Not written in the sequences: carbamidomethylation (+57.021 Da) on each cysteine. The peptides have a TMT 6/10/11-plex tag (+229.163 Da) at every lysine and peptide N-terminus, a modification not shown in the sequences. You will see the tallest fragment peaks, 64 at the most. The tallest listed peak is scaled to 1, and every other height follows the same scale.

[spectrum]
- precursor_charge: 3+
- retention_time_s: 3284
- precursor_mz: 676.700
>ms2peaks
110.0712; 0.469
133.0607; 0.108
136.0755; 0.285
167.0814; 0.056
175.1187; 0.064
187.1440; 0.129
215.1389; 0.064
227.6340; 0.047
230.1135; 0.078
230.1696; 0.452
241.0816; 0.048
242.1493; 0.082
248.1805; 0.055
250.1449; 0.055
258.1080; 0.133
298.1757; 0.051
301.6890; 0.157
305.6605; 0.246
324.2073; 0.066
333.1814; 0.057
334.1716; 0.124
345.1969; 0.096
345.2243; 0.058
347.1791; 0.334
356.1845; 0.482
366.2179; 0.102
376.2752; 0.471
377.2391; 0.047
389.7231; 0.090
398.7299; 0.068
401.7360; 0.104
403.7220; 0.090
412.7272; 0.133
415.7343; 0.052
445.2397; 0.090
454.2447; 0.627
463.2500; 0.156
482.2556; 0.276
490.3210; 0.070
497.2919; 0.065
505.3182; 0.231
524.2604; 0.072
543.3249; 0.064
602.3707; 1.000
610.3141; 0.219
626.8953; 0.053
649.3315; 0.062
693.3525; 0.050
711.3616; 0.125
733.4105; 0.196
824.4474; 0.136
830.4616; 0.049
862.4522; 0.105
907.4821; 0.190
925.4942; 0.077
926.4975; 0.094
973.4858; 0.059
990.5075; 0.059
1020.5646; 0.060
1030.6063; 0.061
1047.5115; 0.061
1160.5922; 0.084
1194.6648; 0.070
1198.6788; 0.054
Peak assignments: 110.0712 = immonium H, 187.1440 = int TL-CO, 215.1389 = int TL, 230.1135 = int QT, 230.1696 = cleaved tag, 242.1493 = int IQ, 258.1080 = int QE, 301.6890 = y3^2, 305.6605 = b3^2, 345.1969 = b1, 347.1791 = b4-H2O^2, 356.1845 = b4^2, 376.2752 = y1, 403.7220 = b5-H2O^2, 412.7272 = b5^2, 454.2447 = b6-H2O^2, 463.2500 = b6^2, 482.2556 = b2, 505.3182 = y2, 602.3707 = y3, 610.3141 = b3, 693.3525 = b4-H2O, 711.3616 = b4, 733.4105 = y4, 824.4474 = b5, 862.4522 = y5, 907.4821 = b6-H2O, 925.4942 = b6, 973.4858 = y6-NH3, 990.5075 = y6, 1020.5646 = b7-H2O
Proposed peptide: DHQTLTIQEMPEK, probability 0.99
Modified residues: only the fixed ones; Cleavages seen: 12 of 12; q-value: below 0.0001; Organism: Drosophila melanogaster; Observed mass: 2027.078 Da; Order taken from the database: none

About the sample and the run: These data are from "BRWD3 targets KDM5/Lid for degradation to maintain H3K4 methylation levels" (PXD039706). Source species: Drosophila melanogaster. Sample conditions: material: embryos; time: 18-24 h after egg laying; extract: anti-HA immunoprecipitation; mixed conditions: BRWD3-HA IP and Oregon-R control IP, 3 replicates each. Proteins were proteolysed with trypsin. Acquisition: HCD on Orbitrap Fusion.